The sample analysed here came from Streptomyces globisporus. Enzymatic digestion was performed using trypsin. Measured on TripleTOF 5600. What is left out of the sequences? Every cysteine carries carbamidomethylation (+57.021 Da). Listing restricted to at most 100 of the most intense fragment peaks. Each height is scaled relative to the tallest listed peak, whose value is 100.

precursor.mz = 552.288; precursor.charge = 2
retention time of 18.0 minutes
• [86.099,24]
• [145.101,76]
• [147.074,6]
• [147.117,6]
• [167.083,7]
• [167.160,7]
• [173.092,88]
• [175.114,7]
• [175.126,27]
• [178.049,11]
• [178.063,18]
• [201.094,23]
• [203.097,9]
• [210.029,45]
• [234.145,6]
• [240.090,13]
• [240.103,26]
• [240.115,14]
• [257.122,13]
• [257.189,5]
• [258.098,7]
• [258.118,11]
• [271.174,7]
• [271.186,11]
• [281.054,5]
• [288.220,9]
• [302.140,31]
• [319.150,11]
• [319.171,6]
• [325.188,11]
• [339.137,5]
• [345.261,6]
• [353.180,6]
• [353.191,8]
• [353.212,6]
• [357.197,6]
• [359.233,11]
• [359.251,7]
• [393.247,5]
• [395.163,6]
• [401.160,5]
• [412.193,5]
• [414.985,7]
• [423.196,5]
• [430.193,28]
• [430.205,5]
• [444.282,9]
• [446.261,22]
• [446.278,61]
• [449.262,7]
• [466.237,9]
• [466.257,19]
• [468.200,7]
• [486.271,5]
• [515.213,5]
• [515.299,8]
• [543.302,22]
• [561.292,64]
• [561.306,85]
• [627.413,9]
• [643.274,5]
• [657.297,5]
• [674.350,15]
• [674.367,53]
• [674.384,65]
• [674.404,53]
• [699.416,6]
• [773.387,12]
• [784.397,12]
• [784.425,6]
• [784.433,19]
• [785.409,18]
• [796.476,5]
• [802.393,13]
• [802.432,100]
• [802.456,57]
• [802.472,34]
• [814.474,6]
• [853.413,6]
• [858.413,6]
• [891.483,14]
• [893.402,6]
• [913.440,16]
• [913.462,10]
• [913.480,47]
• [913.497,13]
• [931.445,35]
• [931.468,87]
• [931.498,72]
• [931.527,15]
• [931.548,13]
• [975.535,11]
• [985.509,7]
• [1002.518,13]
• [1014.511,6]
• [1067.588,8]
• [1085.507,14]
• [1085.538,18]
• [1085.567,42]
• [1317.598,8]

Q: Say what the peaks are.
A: y7 at 802.432, b2 at 173.092, y5 at 561.306, y8 at 931.498, y6 at 674.384, y4 at 446.278, y8-H2O at 913.480, b3 at 302.140, b4 at 430.193, imm(L/I) at 86.099, y7-H2O at 784.433, y7-NH3 at 785.409, y9 at 1002.518, y3 at 359.233, y8^2 at 466.237, y2-NH3 at 271.174, y9-NH3 at 985.509

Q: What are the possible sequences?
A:
#1 TAEQLDSALR (confident)

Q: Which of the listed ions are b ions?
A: b2, b3 and b4.

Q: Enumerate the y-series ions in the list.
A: y3, y4, y5, y6, y7, y8 and y9.

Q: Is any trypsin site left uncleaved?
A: None were missed.

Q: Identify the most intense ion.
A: The peak at m/z 802.432 comes from y7, that is, the last 7 residues (QLDSALR), charge 1+.